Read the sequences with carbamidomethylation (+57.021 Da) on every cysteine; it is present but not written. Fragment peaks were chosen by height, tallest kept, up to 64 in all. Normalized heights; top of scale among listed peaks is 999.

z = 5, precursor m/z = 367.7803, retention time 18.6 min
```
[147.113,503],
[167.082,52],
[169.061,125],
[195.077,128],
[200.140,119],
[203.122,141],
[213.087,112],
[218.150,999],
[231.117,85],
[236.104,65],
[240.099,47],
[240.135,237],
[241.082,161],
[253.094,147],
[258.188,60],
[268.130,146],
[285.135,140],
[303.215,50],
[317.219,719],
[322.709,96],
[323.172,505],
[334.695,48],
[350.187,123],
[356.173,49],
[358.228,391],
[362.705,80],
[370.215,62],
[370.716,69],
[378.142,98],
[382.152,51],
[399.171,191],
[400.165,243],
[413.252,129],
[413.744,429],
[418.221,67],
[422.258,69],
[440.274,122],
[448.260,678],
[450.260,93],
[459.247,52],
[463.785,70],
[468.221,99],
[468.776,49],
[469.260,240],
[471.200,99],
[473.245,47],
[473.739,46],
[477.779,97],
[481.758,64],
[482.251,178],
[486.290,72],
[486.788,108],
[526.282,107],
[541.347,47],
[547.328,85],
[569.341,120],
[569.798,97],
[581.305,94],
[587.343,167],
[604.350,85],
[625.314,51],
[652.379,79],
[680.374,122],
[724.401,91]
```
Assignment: AFHDPESAQQHFHRK
Chance of being right: 99%
Modifications: none | Monoisotopic mass: 1833.8659 Da | Precursor mass error: -0.4 ppm | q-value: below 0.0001 | Protein match: E3 SUMO-protein ligase ZNF451 (ZNF451, Q9Y4E5) | Location: 797-811 | Taxon: Homo sapiens | Order taken from the database: A1-H3, P5-E6, A8-Q10
Matched peaks: 147.113: y1 +K, 303.215: y2 +R, 440.274: y3 +H, 587.343: y4 +F, 724.401: y5 +H, 362.705: y5^2+, 526.282: y8^2+ +AQQ, 569.798: y9^2+ +S, 356.173: b3 +AFH, 471.200: b4 +D, 236.104: b4^2+, 418.221: y6-17^2+, 482.251: y7-17^2+, 625.314: y10-18^2+
Another precursor seems to contribute: EGVMVAK (2+), giving 218.150: y2, 317.219: y3, 448.260: y4, 547.328: y5, 604.350: y6

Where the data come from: Species listed for the study: Homo sapiens and Mus musculus. Sample conditions: genotype: JMJD5 wild type. Protein digestion was performed with trypsin. Fragmentation by HCD; spectra measured on Orbitrap Fusion Lumos.